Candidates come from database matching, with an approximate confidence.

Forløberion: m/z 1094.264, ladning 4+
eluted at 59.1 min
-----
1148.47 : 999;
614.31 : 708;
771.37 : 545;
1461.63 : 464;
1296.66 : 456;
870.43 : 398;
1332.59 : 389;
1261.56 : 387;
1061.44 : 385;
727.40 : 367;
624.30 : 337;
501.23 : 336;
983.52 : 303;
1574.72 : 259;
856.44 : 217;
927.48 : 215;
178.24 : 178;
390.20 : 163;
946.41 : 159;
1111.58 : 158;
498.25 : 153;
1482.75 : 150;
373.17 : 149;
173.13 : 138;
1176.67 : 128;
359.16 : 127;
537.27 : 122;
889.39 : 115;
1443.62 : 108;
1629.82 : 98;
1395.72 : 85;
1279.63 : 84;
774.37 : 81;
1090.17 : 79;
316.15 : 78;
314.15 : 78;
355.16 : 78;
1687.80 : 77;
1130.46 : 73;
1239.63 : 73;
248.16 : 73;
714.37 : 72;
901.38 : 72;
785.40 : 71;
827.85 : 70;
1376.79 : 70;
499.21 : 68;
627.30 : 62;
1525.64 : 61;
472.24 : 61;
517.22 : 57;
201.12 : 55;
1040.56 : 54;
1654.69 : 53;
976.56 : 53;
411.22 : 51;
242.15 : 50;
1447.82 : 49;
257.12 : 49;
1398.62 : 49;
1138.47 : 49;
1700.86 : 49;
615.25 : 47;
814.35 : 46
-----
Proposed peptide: SIDSNPYDTDKM[Oxidation]AAEFIQQFNNQAFSVGQQLVFSFNEK (prob. 99%)
Chemical formula: C194H285N49O65S | Calculated monoisotopic mass: 4373.0223 Da | Matched intensity: 36% | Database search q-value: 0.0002 | Neutral mass: 4373.027 Da | Residues the ladder does not order: S1-I2, S4-N5, P6-A14, I17-Q23, N36-K38
Fragment assignments:
  173.13 a2
  201.12 b2
  314.15 int(NQA)
  316.15 b3
  373.17 y3-NH3
  390.20 y3
  499.21 b5-H2O
  517.22 b5
  537.27 y4
  624.30 y5
  771.37 y6
  827.85 b15^2+
  870.43 y7
  901.38 b16^2+
  983.52 y8
  1111.58 y9
  1239.63 y10
  1279.63 y11-NH3
  1296.66 y11
  1395.72 y12
  1482.75 y13
  1525.64 b14
  1629.82 y14
  1654.69 b15
  1700.86 y15

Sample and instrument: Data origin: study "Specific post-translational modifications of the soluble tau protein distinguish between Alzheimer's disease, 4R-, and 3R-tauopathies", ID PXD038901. Biological source: Homo sapiens. Sample conditions: material: post mortem brain cortex. Digestion enzyme: trypsin. The spectra come from Orbitrap Fusion Lumos, and fragmentation was by HCD.